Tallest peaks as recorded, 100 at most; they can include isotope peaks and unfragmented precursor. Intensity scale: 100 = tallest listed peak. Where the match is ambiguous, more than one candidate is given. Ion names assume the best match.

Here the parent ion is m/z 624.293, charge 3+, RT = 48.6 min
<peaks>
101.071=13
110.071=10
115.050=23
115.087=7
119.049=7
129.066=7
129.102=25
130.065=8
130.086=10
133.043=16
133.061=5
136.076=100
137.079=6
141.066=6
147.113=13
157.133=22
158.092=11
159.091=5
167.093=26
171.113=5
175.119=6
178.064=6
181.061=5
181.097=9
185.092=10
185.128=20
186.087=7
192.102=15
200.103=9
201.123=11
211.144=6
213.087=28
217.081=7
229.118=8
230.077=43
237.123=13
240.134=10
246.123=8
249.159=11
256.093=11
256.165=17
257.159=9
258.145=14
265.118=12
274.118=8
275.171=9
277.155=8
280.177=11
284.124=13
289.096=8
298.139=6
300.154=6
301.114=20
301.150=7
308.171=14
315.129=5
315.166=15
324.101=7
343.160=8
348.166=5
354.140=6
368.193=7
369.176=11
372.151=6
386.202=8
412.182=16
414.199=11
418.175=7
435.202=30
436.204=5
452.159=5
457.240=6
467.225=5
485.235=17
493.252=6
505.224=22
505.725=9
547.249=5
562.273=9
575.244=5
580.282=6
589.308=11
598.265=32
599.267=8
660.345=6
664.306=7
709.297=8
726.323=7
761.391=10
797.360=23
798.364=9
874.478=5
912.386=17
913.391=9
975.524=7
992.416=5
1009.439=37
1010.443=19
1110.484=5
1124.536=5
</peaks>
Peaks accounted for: {"147.113": "y1 +K", "275.171": "y2 +Q", "435.202": "y3 +C[+57.0215]", "598.265": "y4 +Y", "726.323": "y5 +Q", "797.360": "y6 +A", "912.386": "y7 +D", "1009.439": "y8 +P", "505.224": "y8²⁺", "1110.484": "y9 +T", "115.050": "b2 +GG", "230.077": "b3 +D", "343.160": "b4 +L", "414.199": "b5 +A", "485.235": "b6 +A", "129.102": "y1-H2O", "130.086": "y1-NH3", "257.159": "y2-H2O", "258.145": "y2-NH3", "418.175": "y3-NH3", "709.297": "y5-NH3", "992.416": "y8-NH3", "467.225": "b6-H2O", "315.166": "a4", "386.202": "a5", "457.240": "a6", "256.165": "int LAA", "284.124": "int PDA", "300.154": "int DLA", "315.129": "int DAQ", "412.182": "int PDAQ", "452.159": "int QYC[+57.0215]", "575.244": "int PDAQY", "101.071": "immonium Q", "133.043": "immonium C(cam)", "136.076": "immonium Y", "137.079": "immonium Y 13C", "436.204": "y3 13C", "505.725": "y8²⁺ 13C", "599.267": "y4 13C", "798.364": "y6 13C", "913.391": "y7 13C", "1010.443": "y8 13C"}
Sequence: GGDLAAIYTPDAQYC[+57.0215]QK (confidence 99%)
Elemental formula: C81H123N21O28S | Intensity explained: 56% | Backbone bonds with an ion: 14 of 16 | Protein match: Plasma kallikrein (Klkb1, P26262) | Protein positions: 33-49 | Species: Mus musculus | Neutral mass: 1869.857 Da

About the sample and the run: organism=Mus musculus. Sample details: strain: CD1; material: plasma; extract: heparin-bound fraction; health: normal pancreas. Proteins were digested with trypsin. Acquisition instrument: Q Exactive.